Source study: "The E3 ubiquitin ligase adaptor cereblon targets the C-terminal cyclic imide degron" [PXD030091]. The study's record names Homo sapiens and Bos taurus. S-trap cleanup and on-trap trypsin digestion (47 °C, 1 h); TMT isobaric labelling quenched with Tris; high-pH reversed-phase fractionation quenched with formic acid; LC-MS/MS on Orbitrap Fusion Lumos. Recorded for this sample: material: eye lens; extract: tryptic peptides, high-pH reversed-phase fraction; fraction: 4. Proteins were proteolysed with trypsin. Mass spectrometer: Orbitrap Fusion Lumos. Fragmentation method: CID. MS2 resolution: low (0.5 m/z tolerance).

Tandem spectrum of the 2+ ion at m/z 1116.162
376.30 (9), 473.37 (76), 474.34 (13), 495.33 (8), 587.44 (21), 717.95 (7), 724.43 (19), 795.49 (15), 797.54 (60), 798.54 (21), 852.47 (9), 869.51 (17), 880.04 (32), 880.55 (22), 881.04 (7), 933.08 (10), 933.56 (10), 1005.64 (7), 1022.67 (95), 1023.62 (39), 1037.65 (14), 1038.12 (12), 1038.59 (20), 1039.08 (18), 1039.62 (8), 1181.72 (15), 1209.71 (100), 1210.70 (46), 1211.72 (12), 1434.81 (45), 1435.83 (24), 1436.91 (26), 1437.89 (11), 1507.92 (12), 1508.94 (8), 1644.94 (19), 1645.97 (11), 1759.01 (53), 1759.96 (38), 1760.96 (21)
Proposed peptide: (+229.16)-HQTQAGK(+229.16)PQPLNPK(+229.16) (prob. 0.99)
Modifications: a TMT 6/10/11-plex tag on the N-terminus, a TMT 6/10/11-plex tag on K7 and a TMT 6/10/11-plex tag on K14; Share of listed intensity explained: 86%; Cleavages seen: 10 of 13; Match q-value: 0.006; Source protein: Beta-crystallin B2 (CRYBB2, P02522); Taxon: Bos taurus; Neutral mass: 2230.309 Da; Cleavage: one end was not made by the enzyme; Residues whose order the peaks leave open: T3-Q4, P8-Q9, P10-L11
Fragment ions: 376.30: y1, 473.37: y2, 587.44: y3, 797.54: y5, 1022.67: y7, 1436.91: y9, 1507.92: y10, 869.51: y12++, 933.08: y13++, 495.33: b2, 724.43: b4, 795.49: b5, 852.47: b6, 1209.71: b7, 1434.81: b9, 717.95: b9++, 1644.94: b11, 1759.01: b12, 880.04: b12++, 1005.64: y7-NH3, 1181.72: a7, 474.34: y2 13C, 798.54: y5 13C, 1023.62: y7 13C, 1210.70: b7 13C, 1435.83: b9 13C, 1437.89: y9 13C, 1508.94: y10 13C, 1645.97: b11 13C, 1759.96: b12 13C